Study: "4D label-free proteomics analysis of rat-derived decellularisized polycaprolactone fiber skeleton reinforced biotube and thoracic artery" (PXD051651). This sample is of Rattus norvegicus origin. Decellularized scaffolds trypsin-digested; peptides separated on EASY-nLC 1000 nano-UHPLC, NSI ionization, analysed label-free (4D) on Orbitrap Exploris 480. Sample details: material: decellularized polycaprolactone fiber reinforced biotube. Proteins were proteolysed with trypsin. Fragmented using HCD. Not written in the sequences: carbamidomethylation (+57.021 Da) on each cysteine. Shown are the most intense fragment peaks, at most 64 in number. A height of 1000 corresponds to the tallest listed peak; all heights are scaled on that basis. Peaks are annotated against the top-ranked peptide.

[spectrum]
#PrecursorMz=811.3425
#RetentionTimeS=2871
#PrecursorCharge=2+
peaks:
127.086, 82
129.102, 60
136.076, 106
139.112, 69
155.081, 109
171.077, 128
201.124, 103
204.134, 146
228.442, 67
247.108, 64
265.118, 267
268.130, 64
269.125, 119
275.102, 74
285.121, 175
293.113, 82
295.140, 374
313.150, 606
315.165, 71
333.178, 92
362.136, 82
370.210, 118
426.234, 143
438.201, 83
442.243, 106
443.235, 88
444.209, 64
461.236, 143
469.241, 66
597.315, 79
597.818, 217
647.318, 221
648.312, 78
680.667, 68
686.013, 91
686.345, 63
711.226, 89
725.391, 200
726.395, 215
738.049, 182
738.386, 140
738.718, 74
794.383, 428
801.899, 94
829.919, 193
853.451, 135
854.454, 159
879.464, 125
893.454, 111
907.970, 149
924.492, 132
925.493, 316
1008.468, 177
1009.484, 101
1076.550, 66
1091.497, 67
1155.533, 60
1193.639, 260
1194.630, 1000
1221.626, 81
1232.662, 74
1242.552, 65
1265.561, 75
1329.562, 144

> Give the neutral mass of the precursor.
Neutral mass = 2 × (m/z − 1.00728) = 1620.670 Da.

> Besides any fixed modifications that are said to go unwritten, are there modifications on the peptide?
Yes, as follows: oxidation on M5.

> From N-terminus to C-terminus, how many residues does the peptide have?
Its length is 13 residues.

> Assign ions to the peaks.
  129.10 y(1)-H2O
  136.08 imm. Y
  204.13 y(2)
  265.12 a(2)
  275.10 b(2)-H2O
  293.11 b(2)
  315.17 y(3)-H2O
  333.18 y(3)
  362.14 b(3)-H2O
  444.21 y(4)-NH3
  461.24 y(4)
  647.32 y(5)
  711.23 b(6)-H2O
  794.38 y(6)
  893.45 y(7)
  1008.47 y(8)
  1155.53 y(9)
  1242.55 y(10)
  1329.56 y(11)

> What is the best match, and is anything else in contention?
EYSSM[Oxidation]DVFWQEGK
Match probability: 99%

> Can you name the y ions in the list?
y2, y3, y4, y5, y6, y7, y8, y9, y10 and y11.

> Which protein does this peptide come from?
Sphingosine-1-phosphate lyase 1 (Sgpl1, Q8CHN6), residues 132 to 144.

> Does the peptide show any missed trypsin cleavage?
No site was missed.

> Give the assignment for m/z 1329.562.
The peak at m/z 1329.562 belongs to y(11), i.e. the last 11 residues (SSMDVFWQEGK), charge 1+.